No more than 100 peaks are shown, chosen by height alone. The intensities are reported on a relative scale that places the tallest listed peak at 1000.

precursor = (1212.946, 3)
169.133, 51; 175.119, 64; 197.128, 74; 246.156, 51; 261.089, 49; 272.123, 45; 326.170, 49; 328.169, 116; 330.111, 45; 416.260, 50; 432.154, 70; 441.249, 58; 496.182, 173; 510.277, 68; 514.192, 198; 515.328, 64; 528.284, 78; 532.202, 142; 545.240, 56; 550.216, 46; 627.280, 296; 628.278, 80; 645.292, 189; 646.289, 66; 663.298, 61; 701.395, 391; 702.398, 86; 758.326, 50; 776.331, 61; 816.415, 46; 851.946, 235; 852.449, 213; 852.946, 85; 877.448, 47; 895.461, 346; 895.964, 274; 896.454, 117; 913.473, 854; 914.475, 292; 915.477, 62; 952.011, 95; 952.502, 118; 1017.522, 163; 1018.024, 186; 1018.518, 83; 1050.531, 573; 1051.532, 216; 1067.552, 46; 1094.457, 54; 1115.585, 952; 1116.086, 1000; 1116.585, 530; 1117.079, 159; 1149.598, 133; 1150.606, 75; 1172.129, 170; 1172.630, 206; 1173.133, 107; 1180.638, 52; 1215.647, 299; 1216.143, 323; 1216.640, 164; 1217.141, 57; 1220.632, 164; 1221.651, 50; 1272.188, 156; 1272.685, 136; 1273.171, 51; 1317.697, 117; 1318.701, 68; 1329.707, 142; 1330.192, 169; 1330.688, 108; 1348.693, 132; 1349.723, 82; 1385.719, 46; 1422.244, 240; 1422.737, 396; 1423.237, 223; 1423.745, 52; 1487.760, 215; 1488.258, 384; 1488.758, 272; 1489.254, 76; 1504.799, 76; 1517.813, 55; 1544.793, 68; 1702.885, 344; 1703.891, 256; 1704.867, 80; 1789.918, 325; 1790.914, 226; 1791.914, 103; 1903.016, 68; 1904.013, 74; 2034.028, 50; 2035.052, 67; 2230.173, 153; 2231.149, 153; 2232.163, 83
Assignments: y1 +R (175.119); y2 +A (246.156); y4 +AV (416.260); y5 +V (515.328); y7 +GE (701.395); y8 +D (816.415); y9 +P (913.473); y10 +H (1050.531); y11 +V (1149.598); y12 +A (1220.632); y13 +Q (1348.693); y15 +GV (1504.799); y17 +PT (1702.885); y17(2+) (851.946); y18 +S (1789.918); y18(2+) (895.461); y19 +I (1903.016); y19(2+) (952.011); y20 +M (2034.028); y20(2+) (1017.522); y22 +PV (2230.173); y22(2+) (1115.585); y23(2+) +L (1172.129); y24(2+) +S (1215.647); y25(2+) +I (1272.188); y26(2+) +D (1329.707); y28(2+) +GQ (1422.244); y29(2+) +M (1487.760); b2 +EM (261.089); b5 +STT (550.216); b6 +I (663.298); b10 (1094.457); b3-H2O (330.111); b5-H2O (532.202); b6-H2O (645.292); b7-H2O (776.331); int(PV-CO) (169.133); int(PV) (197.128); int(PVM) (328.169); int(MGQD) (432.154); int(LPVM) (441.249); int(PVMIS) (528.284); b6-H2O+i (646.289); y7+i (702.398); y17(2+)+i (852.449); y17(2+)+2i (852.946); y18(2+)+i (895.964); y9+i (914.475); y9+2i (915.477); y20(2+)+i (1018.024); y20(2+)+2i (1018.518); y10+i (1051.532); y22(2+)+i (1116.086); y22(2+)+2i (1116.585); y22(2+)+3i (1117.079); y11+i (1150.606); y23(2+)+i (1172.630); y23(2+)+2i (1173.133); y24(2+)+i (1216.143); y24(2+)+2i (1216.640); y24(2+)+3i (1217.141); y25(2+)+i (1272.685); y28(2+)+i (1422.737); y28(2+)+2i (1423.237); y28(2+)+3i (1423.745); y29(2+)+i (1488.258); y29(2+)+2i (1488.758); y29(2+)+3i (1489.254); y17+i (1703.891); y18+i (1790.914); y18+2i (1791.914); y19+i (1904.013)
Assignment: EMSTTIMGQDISLPVMISPTGVQAVHPDGEVAVAR (99%)
Mods: none; Matched intensity: 84%; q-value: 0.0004

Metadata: The peptides come from proteins digested with trypsin. Instrument and fragmentation method: Q Exactive, HCD.